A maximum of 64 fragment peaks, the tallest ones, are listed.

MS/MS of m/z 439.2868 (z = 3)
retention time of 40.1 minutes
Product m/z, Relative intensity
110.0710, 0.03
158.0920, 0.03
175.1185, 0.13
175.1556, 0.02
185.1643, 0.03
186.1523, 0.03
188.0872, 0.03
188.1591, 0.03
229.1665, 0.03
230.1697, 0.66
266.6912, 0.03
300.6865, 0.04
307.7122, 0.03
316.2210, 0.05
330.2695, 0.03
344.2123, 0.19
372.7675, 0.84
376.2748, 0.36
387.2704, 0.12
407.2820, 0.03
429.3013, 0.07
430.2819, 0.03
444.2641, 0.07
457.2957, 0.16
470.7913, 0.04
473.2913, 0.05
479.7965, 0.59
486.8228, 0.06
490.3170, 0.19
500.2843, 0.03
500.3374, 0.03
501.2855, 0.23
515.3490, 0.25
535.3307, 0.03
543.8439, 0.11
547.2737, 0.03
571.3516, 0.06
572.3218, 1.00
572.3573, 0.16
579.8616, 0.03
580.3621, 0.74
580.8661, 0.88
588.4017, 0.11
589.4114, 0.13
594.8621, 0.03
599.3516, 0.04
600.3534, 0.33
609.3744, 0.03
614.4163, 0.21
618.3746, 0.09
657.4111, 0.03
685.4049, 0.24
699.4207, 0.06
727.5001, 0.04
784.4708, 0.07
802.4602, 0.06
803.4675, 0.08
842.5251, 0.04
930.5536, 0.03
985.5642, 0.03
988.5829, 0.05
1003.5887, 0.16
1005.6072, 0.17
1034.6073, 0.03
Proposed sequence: (tmt)-NIDIVRK(tmt)
Assignment confidence: firm
Precursor mass error: -0.3 ppm
Matched intensity: 45%
Cleavages seen: 6 of 6
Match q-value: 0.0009
Taxon: Felis catus
Measured neutral mass: 1314.839 Da
Assigned peaks:
230.1697  intact tag
266.6912  y2(2+)
307.7122  y3-NH3(2+)
344.2123  b1
372.7675  y4(2+)
376.2748  y1
429.3013  a2
430.2819  y5(2+)
457.2957  b2
470.7913  b6(2+)
486.8228  y6(2+)
515.3490  y2-NH3
572.3218  b3
614.4163  y3-NH3
657.4111  a4
685.4049  b4
727.5001  y4-NH3
784.4708  b5
842.5251  y5-NH3

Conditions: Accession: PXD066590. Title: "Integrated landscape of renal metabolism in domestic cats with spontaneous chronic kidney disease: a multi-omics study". organism=Felis catus. Conditions of this sample: material: kidney cortex. The protease here was trypsin. The instrument was Orbitrap Fusion Lumos.